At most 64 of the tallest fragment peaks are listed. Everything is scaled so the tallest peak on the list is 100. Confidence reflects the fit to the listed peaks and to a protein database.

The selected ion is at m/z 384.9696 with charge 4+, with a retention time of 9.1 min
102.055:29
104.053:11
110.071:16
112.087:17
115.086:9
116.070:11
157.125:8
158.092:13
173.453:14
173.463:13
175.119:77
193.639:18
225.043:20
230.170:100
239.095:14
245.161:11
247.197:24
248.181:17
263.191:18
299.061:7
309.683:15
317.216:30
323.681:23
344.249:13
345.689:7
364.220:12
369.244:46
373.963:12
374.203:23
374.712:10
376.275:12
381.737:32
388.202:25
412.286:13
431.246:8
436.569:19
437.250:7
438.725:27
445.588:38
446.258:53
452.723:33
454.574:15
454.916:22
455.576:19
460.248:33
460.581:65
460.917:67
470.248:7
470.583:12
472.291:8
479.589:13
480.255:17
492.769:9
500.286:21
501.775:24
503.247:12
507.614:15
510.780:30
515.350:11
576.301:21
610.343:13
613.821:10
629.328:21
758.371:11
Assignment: (tmt)-RMEEETK(tmt)R
Probability correct: 99%
Molecular formula: C58[13C]8H115N17[15N]2O20S
Precursor error: -0.2 ppm
Bonds covered: 7 of 7
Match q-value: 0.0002
Organism: Homo sapiens
Explained peaks: intact tag at 230.170, y1 at 175.119, y5^2 at 446.258, b5^2 at 452.723, y4^2 at 381.737, y3^2 at 317.216, y6^2 at 510.780, imm. E at 102.055, b4^2 at 388.202, y6-H2O^2 at 501.775, b3^2 at 323.681, b7^3 at 454.916, b3-NH3 at 629.328, y7^2 at 576.301, b2-NH3 at 500.286, b1^2 at 193.639, imm. R-NH3 at 112.087, y1-NH3 at 158.092, b6^2 at 503.247, y2-NH3 at 515.350, imm. M at 104.053, b4-NH3 at 758.371, y5-H2O^2 at 437.250

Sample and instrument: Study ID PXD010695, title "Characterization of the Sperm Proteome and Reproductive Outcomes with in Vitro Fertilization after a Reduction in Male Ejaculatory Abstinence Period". The sample derives from Homo sapiens. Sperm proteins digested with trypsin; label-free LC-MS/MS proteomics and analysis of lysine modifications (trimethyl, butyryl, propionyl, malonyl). Sample conditions: material: sperm from semen; clinical group: normal. Cleaved with trypsin. The measurements used Orbitrap Fusion as the mass spectrometer and HCD for fragmentation.